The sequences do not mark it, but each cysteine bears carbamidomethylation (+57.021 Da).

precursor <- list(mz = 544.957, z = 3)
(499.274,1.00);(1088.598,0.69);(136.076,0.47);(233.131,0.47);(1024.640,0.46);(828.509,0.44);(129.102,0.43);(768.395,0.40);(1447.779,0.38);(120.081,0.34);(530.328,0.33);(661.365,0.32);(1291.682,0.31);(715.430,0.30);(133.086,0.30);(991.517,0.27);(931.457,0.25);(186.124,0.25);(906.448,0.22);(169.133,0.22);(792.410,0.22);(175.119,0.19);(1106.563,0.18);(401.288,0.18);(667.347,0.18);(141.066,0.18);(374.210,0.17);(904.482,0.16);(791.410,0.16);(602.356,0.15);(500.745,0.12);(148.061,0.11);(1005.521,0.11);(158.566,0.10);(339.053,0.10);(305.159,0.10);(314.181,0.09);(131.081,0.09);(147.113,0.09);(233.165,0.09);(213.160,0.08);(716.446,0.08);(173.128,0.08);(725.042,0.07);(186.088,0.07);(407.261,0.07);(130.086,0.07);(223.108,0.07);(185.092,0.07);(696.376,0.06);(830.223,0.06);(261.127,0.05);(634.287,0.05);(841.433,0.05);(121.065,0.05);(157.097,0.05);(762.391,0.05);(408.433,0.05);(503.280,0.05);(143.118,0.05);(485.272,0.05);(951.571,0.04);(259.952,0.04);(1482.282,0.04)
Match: GGAGVGKTVNMMELIR - 0.99
Mods: none
Theoretical neutral mass: 1631.8487 Da
Cleavages seen: 10 of 15
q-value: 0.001
Residues whose order the peaks leave open: G1-A3, G4-V5, G6-K7
Ions assigned: y1 = 175.119, b3 = 186.088, y3 = 401.288, y4 = 530.328, y5 = 661.365, y6 = 792.410, y7 = 906.448, y8 = 1005.521, y9 = 1106.563, y11 = 1291.682, y13 = 1447.779

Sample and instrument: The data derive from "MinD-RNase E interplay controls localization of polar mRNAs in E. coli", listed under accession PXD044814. Sample origin: Escherichia coli. Minicells purified and lysed; anti-GFP pull-down of MS2-GFP-bound mRNA-protein complexes; on-bead trypsin digestion, C18 stage tips; nano-UPLC (Easy-nLC1000) 240-min gradient on Q Exactive Plus, HCD; MaxQuant/Perseus analysis. Sample details: strain: chi1488 (minicell-producing); material: minicells (cell poles); extract: anti-GFP pull-down of MS2-GFP-bound RNA, on-bead tryptic digest. The protease here was trypsin. Tandem mass spectra were obtained on Q Exactive Plus. Charge deconvolution was applied to those fragments whose charge was readable.